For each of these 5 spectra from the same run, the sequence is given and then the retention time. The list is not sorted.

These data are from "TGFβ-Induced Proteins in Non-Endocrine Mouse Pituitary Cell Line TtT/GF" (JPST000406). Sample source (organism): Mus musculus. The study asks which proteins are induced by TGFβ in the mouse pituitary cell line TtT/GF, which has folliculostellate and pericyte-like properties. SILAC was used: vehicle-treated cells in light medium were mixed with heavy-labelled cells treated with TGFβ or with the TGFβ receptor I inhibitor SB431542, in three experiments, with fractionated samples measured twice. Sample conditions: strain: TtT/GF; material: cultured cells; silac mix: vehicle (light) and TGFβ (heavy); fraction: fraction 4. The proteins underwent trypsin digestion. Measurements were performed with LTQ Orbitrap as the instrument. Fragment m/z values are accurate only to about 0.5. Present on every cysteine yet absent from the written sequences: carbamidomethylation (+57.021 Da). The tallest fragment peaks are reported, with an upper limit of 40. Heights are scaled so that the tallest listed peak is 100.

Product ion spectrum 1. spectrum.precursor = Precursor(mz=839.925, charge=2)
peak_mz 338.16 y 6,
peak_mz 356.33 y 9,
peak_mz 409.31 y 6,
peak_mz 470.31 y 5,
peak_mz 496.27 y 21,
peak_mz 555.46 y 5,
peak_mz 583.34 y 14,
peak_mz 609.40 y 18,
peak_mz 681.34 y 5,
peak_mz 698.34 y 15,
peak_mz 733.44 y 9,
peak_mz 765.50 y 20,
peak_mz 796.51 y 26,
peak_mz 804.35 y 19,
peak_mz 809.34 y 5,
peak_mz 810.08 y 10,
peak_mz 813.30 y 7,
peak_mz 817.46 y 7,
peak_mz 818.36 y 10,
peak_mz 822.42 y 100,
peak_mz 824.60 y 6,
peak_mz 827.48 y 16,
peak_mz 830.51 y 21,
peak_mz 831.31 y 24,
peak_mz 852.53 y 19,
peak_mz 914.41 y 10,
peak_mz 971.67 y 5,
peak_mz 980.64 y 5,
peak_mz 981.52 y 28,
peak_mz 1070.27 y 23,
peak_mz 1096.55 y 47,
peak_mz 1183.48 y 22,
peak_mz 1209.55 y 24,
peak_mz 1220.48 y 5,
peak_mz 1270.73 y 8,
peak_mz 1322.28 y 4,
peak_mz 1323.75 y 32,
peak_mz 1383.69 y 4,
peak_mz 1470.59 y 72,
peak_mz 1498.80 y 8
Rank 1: AHFNLDESGVLSLDR[Label:13C(6)]
Assignment confidence: near certain, 99%
Identified fragments:
peak_mz 338.16 y 6 annotation b3-H2O,
peak_mz 356.33 y 9 annotation b3,
peak_mz 409.31 y 6 annotation y3,
peak_mz 470.31 y 5 annotation b4,
peak_mz 496.27 y 21 annotation y4,
peak_mz 555.46 y 5 annotation a5,
peak_mz 583.34 y 14 annotation b5,
peak_mz 609.40 y 18 annotation y5,
peak_mz 681.34 y 5 annotation b6-NH3,
peak_mz 698.34 y 15 annotation b6,
peak_mz 733.44 y 9 annotation unassigned,
peak_mz 765.50 y 20 annotation y7,
peak_mz 796.51 y 26 annotation unassigned,
peak_mz 804.35 y 19 annotation y14^2,
peak_mz 809.34 y 5 annotation b7-H2O,
peak_mz 810.08 y 10 annotation unassigned,
peak_mz 813.30 y 7 annotation unassigned,
peak_mz 817.46 y 7 annotation unassigned,
peak_mz 818.36 y 10 annotation unassigned,
peak_mz 822.42 y 100 annotation unassigned,
peak_mz 824.60 y 6 annotation unassigned,
peak_mz 827.48 y 16 annotation b7,
peak_mz 830.51 y 21 annotation unassigned,
peak_mz 831.31 y 24 annotation unassigned,
peak_mz 852.53 y 19 annotation y8,
peak_mz 914.41 y 10 annotation b8,
peak_mz 971.67 y 5 annotation unassigned,
peak_mz 980.64 y 5 annotation unassigned,
peak_mz 981.52 y 28 annotation y9,
peak_mz 1070.27 y 23 annotation unassigned,
peak_mz 1096.55 y 47 annotation y10,
peak_mz 1183.48 y 22 annotation b11,
peak_mz 1209.55 y 24 annotation y11,
peak_mz 1220.48 y 5 annotation unassigned,
peak_mz 1270.73 y 8 annotation b12,
peak_mz 1322.28 y 4 annotation unassigned,
peak_mz 1323.75 y 32 annotation y12,
peak_mz 1383.69 y 4 annotation b13,
peak_mz 1470.59 y 72 annotation y13,
peak_mz 1498.80 y 8 annotation b14
Eluted at 63.5 min

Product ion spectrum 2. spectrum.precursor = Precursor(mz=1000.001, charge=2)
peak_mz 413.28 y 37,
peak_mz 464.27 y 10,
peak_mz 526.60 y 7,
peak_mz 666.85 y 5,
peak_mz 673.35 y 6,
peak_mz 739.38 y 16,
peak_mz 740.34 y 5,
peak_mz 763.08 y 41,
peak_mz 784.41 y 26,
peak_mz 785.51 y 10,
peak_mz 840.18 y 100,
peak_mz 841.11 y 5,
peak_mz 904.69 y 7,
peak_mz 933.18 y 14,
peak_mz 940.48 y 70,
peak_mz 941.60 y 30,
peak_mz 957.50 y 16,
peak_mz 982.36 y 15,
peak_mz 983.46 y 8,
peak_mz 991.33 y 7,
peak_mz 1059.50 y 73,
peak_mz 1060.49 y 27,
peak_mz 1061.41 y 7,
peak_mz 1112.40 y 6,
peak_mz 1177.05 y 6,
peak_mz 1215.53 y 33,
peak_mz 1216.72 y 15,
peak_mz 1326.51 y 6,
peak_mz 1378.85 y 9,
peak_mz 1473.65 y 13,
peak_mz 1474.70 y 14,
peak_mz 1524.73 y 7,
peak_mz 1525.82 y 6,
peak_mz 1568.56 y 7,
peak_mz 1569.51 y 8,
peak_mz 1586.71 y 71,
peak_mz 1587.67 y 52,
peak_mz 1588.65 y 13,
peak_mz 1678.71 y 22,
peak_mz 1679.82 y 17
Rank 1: K[Label:13C(6)]GEPGPPDCDGPLFLPYK[Label:13C(6)]
Assignment confidence: near certain, 99%
Identified fragments:
peak_mz 413.28 y 37 annotation y3,
peak_mz 464.27 y 10 annotation unassigned,
peak_mz 526.60 y 7 annotation unassigned,
peak_mz 666.85 y 5 annotation unassigned,
peak_mz 673.35 y 6 annotation y5,
peak_mz 739.38 y 16 annotation unassigned,
peak_mz 740.34 y 5 annotation unassigned,
peak_mz 763.08 y 41 annotation y13^2,
peak_mz 784.41 y 26 annotation b8,
peak_mz 785.51 y 10 annotation b8 isotope,
peak_mz 840.18 y 100 annotation y15^2,
peak_mz 841.11 y 5 annotation unassigned,
peak_mz 904.69 y 7 annotation y16^2,
peak_mz 933.18 y 14 annotation y17^2,
peak_mz 940.48 y 70 annotation y8,
peak_mz 941.60 y 30 annotation y8 isotope,
peak_mz 957.50 y 16 annotation unassigned,
peak_mz 982.36 y 15 annotation unassigned,
peak_mz 983.46 y 8 annotation unassigned,
peak_mz 991.33 y 7 annotation unassigned,
peak_mz 1059.50 y 73 annotation b10,
peak_mz 1060.49 y 27 annotation b10 isotope,
peak_mz 1061.41 y 7 annotation unassigned,
peak_mz 1112.40 y 6 annotation unassigned,
peak_mz 1177.05 y 6 annotation unassigned,
peak_mz 1215.53 y 33 annotation y10,
peak_mz 1216.72 y 15 annotation y10 isotope,
peak_mz 1326.51 y 6 annotation b13,
peak_mz 1378.85 y 9 annotation unassigned,
peak_mz 1473.65 y 13 annotation b14,
peak_mz 1474.70 y 14 annotation b14 isotope,
peak_mz 1524.73 y 7 annotation y13,
peak_mz 1525.82 y 6 annotation y13 isotope,
peak_mz 1568.56 y 7 annotation b15-H2O,
peak_mz 1569.51 y 8 annotation b15-NH3,
peak_mz 1586.71 y 71 annotation b15,
peak_mz 1587.67 y 52 annotation b15 isotope,
peak_mz 1588.65 y 13 annotation unassigned,
peak_mz 1678.71 y 22 annotation y15,
peak_mz 1679.82 y 17 annotation y15 isotope
Eluted at 59.5 min

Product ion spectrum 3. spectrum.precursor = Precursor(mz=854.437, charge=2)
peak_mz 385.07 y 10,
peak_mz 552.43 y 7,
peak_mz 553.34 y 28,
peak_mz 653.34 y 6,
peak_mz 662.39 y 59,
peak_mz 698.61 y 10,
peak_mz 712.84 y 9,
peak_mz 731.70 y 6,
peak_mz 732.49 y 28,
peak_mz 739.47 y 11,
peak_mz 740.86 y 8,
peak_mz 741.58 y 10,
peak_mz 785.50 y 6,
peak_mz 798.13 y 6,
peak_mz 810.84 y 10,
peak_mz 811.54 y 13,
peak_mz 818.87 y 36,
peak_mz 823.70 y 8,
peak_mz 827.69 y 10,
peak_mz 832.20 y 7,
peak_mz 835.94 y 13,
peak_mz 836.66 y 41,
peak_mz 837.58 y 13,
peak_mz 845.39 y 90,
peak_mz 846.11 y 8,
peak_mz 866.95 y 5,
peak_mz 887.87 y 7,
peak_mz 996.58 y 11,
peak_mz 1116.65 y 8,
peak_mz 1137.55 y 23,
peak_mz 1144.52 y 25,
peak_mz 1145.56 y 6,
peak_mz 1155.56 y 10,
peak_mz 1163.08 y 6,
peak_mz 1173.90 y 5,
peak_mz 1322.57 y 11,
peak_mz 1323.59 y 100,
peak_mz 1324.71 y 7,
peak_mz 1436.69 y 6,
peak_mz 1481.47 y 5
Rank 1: LLGTPTEEQWPAMTK[Label:13C(6)]
Assignment confidence: near certain, 99%
Identified fragments:
peak_mz 385.07 y 10 annotation y3 or b4,
peak_mz 552.43 y 7 annotation unassigned,
peak_mz 553.34 y 28 annotation y5,
peak_mz 653.34 y 6 annotation y11-H2O^2,
peak_mz 662.39 y 59 annotation y11^2,
peak_mz 698.61 y 10 annotation unassigned,
peak_mz 712.84 y 9 annotation y12^2,
peak_mz 731.70 y 6 annotation unassigned,
peak_mz 732.49 y 28 annotation y13-H2O^2,
peak_mz 739.47 y 11 annotation y6,
peak_mz 740.86 y 8 annotation unassigned,
peak_mz 741.58 y 10 annotation y13^2,
peak_mz 785.50 y 6 annotation unassigned,
peak_mz 798.13 y 6 annotation y14^2,
peak_mz 810.84 y 10 annotation unassigned,
peak_mz 811.54 y 13 annotation unassigned,
peak_mz 818.87 y 36 annotation unassigned,
peak_mz 823.70 y 8 annotation unassigned,
peak_mz 827.69 y 10 annotation unassigned,
peak_mz 832.20 y 7 annotation unassigned,
peak_mz 835.94 y 13 annotation unassigned,
peak_mz 836.66 y 41 annotation unassigned,
peak_mz 837.58 y 13 annotation unassigned,
peak_mz 845.39 y 90 annotation p-H2O^2,
peak_mz 846.11 y 8 annotation unassigned,
peak_mz 866.95 y 5 annotation unassigned,
peak_mz 887.87 y 7 annotation unassigned,
peak_mz 996.58 y 11 annotation y8,
peak_mz 1116.65 y 8 annotation unassigned,
peak_mz 1137.55 y 23 annotation b10-H2O,
peak_mz 1144.52 y 25 annotation unassigned,
peak_mz 1145.56 y 6 annotation unassigned,
peak_mz 1155.56 y 10 annotation b10,
peak_mz 1163.08 y 6 annotation unassigned,
peak_mz 1173.90 y 5 annotation unassigned,
peak_mz 1322.57 y 11 annotation unassigned,
peak_mz 1323.59 y 100 annotation y11,
peak_mz 1324.71 y 7 annotation y11 isotope,
peak_mz 1436.69 y 6 annotation b13-H2O,
peak_mz 1481.47 y 5 annotation unassigned
Eluted at 62.8 min

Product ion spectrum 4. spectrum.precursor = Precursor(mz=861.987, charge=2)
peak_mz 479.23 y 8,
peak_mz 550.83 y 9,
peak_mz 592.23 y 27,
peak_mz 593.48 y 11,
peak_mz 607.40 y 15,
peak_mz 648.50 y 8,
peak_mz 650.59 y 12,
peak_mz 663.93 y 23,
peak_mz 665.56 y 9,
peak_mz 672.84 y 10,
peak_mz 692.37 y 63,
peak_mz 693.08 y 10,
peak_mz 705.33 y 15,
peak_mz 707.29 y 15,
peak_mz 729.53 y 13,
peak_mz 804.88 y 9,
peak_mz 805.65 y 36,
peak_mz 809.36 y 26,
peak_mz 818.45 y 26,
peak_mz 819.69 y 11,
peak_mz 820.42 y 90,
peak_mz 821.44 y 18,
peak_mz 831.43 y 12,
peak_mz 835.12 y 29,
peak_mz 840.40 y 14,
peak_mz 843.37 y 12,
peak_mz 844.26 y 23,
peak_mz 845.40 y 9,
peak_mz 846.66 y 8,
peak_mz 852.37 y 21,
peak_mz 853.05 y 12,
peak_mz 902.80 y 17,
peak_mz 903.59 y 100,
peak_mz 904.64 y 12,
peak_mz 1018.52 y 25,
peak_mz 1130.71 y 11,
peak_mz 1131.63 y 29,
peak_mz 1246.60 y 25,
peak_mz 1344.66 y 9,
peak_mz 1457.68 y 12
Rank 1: IPEHDLDPNVTIILK[Label:13C(6)]
Assignment confidence: near certain, 99%
Identified fragments:
peak_mz 479.23 y 8 annotation unassigned,
peak_mz 550.83 y 9 annotation unassigned,
peak_mz 592.23 y 27 annotation b5,
peak_mz 593.48 y 11 annotation unassigned,
peak_mz 607.40 y 15 annotation unassigned,
peak_mz 648.50 y 8 annotation unassigned,
peak_mz 650.59 y 12 annotation unassigned,
peak_mz 663.93 y 23 annotation unassigned,
peak_mz 665.56 y 9 annotation unassigned,
peak_mz 672.84 y 10 annotation b12^2,
peak_mz 692.37 y 63 annotation y6 or y12^2,
peak_mz 693.08 y 10 annotation unassigned,
peak_mz 705.33 y 15 annotation b6,
peak_mz 707.29 y 15 annotation unassigned,
peak_mz 729.53 y 13 annotation b13^2,
peak_mz 804.88 y 9 annotation unassigned,
peak_mz 805.65 y 36 annotation y14^2,
peak_mz 809.36 y 26 annotation unassigned,
peak_mz 818.45 y 26 annotation unassigned,
peak_mz 819.69 y 11 annotation unassigned,
peak_mz 820.42 y 90 annotation b7,
peak_mz 821.44 y 18 annotation b7 isotope,
peak_mz 831.43 y 12 annotation unassigned,
peak_mz 835.12 y 29 annotation unassigned,
peak_mz 840.40 y 14 annotation unassigned,
peak_mz 843.37 y 12 annotation unassigned,
peak_mz 844.26 y 23 annotation unassigned,
peak_mz 845.40 y 9 annotation unassigned,
peak_mz 846.66 y 8 annotation unassigned,
peak_mz 852.37 y 21 annotation unassigned,
peak_mz 853.05 y 12 annotation p-H2O^2,
peak_mz 902.80 y 17 annotation unassigned,
peak_mz 903.59 y 100 annotation y8,
peak_mz 904.64 y 12 annotation y8 isotope,
peak_mz 1018.52 y 25 annotation y9,
peak_mz 1130.71 y 11 annotation unassigned,
peak_mz 1131.63 y 29 annotation y10,
peak_mz 1246.60 y 25 annotation y11,
peak_mz 1344.66 y 9 annotation b12,
peak_mz 1457.68 y 12 annotation b13
Eluted at 63.1 min

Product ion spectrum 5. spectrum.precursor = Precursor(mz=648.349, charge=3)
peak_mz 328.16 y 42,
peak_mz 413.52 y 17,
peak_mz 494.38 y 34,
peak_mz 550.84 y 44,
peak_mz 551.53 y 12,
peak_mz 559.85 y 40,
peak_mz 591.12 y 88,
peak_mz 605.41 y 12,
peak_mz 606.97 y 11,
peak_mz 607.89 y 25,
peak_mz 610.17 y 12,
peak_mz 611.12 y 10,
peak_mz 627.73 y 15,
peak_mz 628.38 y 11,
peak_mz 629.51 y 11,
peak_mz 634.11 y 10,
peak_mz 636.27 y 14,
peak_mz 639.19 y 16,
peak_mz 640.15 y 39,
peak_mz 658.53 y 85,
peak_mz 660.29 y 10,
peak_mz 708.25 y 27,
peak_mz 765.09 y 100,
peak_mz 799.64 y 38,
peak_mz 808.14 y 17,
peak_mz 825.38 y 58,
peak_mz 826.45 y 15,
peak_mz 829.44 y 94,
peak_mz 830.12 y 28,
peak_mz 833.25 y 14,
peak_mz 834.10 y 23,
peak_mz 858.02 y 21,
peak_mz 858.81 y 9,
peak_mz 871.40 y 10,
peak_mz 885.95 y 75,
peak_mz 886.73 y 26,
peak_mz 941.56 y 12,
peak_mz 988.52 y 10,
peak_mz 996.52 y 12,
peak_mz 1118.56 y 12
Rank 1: ATLENVTNLR[Label:13C(6)]PVGEDFR[Label:13C(6)]
Assignment confidence: near certain, 99%
Identified fragments:
peak_mz 328.16 y 42 annotation y2,
peak_mz 413.52 y 17 annotation y7^2 or b8-H2O^2,
peak_mz 494.38 y 34 annotation y8^2,
peak_mz 550.84 y 44 annotation y9^2,
peak_mz 551.53 y 12 annotation unassigned,
peak_mz 559.85 y 40 annotation b10^2,
peak_mz 591.12 y 88 annotation y15^3,
peak_mz 605.41 y 12 annotation unassigned,
peak_mz 606.97 y 11 annotation unassigned,
peak_mz 607.89 y 25 annotation y10^2,
peak_mz 610.17 y 12 annotation unassigned,
peak_mz 611.12 y 10 annotation unassigned,
peak_mz 627.73 y 15 annotation unassigned,
peak_mz 628.38 y 11 annotation b6,
peak_mz 629.51 y 11 annotation y5,
peak_mz 634.11 y 10 annotation unassigned,
peak_mz 636.27 y 14 annotation unassigned,
peak_mz 639.19 y 16 annotation unassigned,
peak_mz 640.15 y 39 annotation unassigned,
peak_mz 658.53 y 85 annotation y11^2,
peak_mz 660.29 y 10 annotation unassigned,
peak_mz 708.25 y 27 annotation y12^2,
peak_mz 765.09 y 100 annotation y13^2,
peak_mz 799.64 y 38 annotation b15-H2O^2,
peak_mz 808.14 y 17 annotation unassigned,
peak_mz 825.38 y 58 annotation y7,
peak_mz 826.45 y 15 annotation y7 isotope,
peak_mz 829.44 y 94 annotation y14^2,
peak_mz 830.12 y 28 annotation unassigned,
peak_mz 833.25 y 14 annotation unassigned,
peak_mz 834.10 y 23 annotation unassigned,
peak_mz 858.02 y 21 annotation unassigned,
peak_mz 858.81 y 9 annotation unassigned,
peak_mz 871.40 y 10 annotation unassigned,
peak_mz 885.95 y 75 annotation y15^2,
peak_mz 886.73 y 26 annotation unassigned,
peak_mz 941.56 y 12 annotation unassigned,
peak_mz 988.52 y 10 annotation unassigned,
peak_mz 996.52 y 12 annotation unassigned,
peak_mz 1118.56 y 12 annotation b10
Eluted at 58.8 min